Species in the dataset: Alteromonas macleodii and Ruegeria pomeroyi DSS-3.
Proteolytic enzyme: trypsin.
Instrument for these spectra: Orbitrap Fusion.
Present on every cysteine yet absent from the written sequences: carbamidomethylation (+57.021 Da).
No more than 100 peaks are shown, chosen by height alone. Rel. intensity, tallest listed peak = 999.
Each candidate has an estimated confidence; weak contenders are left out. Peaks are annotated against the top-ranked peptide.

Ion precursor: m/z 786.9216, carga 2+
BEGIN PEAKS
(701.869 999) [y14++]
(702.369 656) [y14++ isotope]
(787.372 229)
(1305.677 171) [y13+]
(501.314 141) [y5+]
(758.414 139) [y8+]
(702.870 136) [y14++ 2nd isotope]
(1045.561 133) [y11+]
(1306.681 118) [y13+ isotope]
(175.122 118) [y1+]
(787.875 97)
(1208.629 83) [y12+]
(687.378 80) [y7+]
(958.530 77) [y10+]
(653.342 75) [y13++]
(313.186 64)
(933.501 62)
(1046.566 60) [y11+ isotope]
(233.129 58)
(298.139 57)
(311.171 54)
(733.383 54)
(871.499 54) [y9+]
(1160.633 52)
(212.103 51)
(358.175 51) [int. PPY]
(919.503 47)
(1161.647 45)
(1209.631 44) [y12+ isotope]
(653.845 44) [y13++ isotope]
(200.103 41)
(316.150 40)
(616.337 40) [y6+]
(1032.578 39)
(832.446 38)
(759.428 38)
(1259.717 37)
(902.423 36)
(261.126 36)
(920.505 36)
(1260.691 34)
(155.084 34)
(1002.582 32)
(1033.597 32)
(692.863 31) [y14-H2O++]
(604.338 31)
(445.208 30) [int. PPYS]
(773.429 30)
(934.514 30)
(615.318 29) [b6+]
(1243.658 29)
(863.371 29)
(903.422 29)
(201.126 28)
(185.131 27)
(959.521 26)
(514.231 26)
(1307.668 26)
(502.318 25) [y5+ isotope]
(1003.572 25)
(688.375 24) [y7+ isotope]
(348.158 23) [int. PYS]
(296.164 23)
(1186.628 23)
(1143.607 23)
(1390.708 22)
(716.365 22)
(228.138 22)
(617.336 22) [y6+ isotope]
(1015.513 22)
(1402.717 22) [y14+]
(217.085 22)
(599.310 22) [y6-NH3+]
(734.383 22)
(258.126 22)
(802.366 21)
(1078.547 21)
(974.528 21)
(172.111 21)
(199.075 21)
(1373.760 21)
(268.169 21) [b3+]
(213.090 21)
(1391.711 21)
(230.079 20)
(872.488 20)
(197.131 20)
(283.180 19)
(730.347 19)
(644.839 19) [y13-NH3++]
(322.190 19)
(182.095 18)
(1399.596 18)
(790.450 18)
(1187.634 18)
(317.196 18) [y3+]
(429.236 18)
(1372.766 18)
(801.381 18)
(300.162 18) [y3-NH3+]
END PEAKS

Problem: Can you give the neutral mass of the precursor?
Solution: Applying (m/z − 1.00728) × 2 yields 1571.829 Da.

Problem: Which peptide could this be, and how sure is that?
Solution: {"GLPPYSSLAADLAAAR": "99%"}

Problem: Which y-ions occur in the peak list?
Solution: y1, y3, y5, y6, y7, y8, y9, y10, y11, y12, y13 and y14.

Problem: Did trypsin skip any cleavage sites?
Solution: None were missed.

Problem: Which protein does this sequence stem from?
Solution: Uncharacterized protein (SPOA0396, Q5LKI5, Ruegeria pomeroyi), residues 34 to 49.